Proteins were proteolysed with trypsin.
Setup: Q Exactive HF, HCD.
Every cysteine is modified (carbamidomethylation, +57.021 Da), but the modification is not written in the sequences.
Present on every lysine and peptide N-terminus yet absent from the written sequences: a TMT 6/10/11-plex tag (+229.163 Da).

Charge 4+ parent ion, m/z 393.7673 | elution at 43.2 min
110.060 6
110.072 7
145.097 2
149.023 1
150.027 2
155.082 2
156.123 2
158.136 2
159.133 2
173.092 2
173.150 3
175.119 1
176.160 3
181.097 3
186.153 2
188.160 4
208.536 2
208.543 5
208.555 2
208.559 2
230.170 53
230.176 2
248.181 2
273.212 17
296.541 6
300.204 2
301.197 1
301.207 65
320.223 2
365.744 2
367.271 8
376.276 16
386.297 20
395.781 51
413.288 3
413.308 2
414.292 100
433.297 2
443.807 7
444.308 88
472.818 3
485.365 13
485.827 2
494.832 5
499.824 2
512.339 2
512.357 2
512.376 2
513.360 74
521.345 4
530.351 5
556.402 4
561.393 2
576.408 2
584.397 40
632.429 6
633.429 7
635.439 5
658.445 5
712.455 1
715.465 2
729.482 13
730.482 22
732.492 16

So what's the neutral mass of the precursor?
Taking the proton mass 1.00728 off the m/z and then multiplying by 4 gives 1571.040 Da.

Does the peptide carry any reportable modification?
No, none.

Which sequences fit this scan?
1. ALVATPGKK, probability 0.99

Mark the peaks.
145.097 is AT-CO internal, 155.082 is PG internal, 173.092 is AT internal, 230.170 is cleaved tag, 273.212 is a_1, 296.541 is y_4+++, 301.207 is b_1, 367.271 is y_2++, 376.276 is y_1, 386.297 is a_2, 395.781 is y_3++, 414.292 is b_2, 444.308 is y_4++, 485.365 is a_3, 485.827 is y_5-H2O++, 494.832 is y_5++, 512.339 is PGK internal, 513.360 is b_3, 521.345 is y_6-H2O++, 530.351 is y_6++, 556.402 is a_4, 584.397 is b_4

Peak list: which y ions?
y1, y2, y3, y4, y5 and y6.

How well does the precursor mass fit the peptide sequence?
The calculated m/z equals 393.7668; accordingly, the error equals +1.4 ppm.

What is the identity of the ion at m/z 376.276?
That peak, m/z 376.276, is y_1: the last residue (K), charge 1+.